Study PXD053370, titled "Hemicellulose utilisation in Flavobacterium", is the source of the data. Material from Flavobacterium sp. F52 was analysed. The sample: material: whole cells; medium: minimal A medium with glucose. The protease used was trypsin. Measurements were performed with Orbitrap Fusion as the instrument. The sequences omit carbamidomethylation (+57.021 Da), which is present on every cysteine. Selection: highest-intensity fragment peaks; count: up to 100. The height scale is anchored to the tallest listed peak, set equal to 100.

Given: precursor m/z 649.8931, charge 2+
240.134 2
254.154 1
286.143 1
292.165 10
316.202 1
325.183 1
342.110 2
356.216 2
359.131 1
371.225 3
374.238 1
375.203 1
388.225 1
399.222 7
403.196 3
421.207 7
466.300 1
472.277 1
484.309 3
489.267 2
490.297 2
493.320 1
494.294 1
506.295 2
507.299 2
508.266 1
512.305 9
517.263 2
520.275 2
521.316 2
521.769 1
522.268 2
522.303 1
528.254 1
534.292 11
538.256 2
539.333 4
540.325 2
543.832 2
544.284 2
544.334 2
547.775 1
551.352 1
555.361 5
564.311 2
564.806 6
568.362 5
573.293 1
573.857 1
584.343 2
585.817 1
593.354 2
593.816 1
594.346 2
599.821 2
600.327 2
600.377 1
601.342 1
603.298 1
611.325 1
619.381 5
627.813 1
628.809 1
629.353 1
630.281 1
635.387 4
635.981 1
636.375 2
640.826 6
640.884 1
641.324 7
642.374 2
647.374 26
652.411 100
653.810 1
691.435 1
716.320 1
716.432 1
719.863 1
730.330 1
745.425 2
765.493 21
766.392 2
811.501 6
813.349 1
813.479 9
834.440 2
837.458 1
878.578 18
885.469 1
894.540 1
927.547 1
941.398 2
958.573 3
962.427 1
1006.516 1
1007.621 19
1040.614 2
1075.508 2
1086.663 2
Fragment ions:
292.17: b2
356.22: ELL internal
371.23: KEL internal
403.20: b3-H2O
421.21: b3
484.31: KELL internal
506.30: b9²⁺
517.26: b4-NH3
521.32: PPGIR internal
534.29: b4
555.36: y5
568.36: y10²⁺
584.34: b10²⁺
619.38: a5
635.39: y6-NH3
640.88: prec-H2O²⁺
647.37: b5
652.41: y6
765.49: y7
878.58: y8
1007.62: y9
Ranked matches:
#1 YKELLPPGIRI [99%]
Mods: none; Mass error: -3.2 ppm; Intensity explained: 60%; Source protein: N-acetyltransferase domain-containing protein (BB050_02401, A0A1G5JIS6); Location: 90-100; Order taken from the database: P7-I9